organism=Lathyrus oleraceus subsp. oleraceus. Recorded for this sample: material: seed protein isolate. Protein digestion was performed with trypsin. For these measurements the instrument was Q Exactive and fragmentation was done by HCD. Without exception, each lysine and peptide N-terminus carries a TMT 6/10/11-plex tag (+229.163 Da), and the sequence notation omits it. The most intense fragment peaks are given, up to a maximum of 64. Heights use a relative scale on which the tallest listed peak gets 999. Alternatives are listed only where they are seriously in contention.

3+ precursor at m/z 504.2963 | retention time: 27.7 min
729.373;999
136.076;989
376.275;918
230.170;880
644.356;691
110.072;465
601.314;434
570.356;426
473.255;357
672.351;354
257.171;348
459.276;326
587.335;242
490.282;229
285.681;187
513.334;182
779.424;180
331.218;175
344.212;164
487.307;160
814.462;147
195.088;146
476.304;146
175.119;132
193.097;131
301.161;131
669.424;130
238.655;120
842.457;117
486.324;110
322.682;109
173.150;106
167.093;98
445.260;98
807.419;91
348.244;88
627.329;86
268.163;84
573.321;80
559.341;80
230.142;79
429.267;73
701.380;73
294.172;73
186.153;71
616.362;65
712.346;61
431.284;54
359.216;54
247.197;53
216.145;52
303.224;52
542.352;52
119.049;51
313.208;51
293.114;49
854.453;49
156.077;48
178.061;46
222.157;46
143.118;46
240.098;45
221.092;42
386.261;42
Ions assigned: 110.072 (imm. H) | 167.093 (internal-GH-CO) | 195.088 (internal-GH) | 230.170 (cleaved tag) | 257.171 (y2^2+) | 285.681 (y3^2+) | 344.212 (b1) | 376.275 (y1) | 445.260 (a2) | 473.255 (b2) | 513.334 (y2) | 570.356 (y3) | 573.321 (a3) | 601.314 (b3) | 644.356 (a4) | 669.424 (y4) | 672.351 (b4) | 701.380 (a5) | 712.346 (b5-NH3) | 729.373 (b5) | 814.462 (a6) | 842.457 (b6)
Rank 1: NEQAGIVGHK
Match probability: 0.99
Alternative assignments: none
Modifications: only the fixed ones; Molecular formula: C60[13C]8H113N17[15N]2O19; Theoretical neutral mass: 1509.8669 Da; Precursor error: +0.1 ppm; Bonds covered: 9 of 9; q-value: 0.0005; Taxon: Pisum sativum; Neutral mass: 1509.867 Da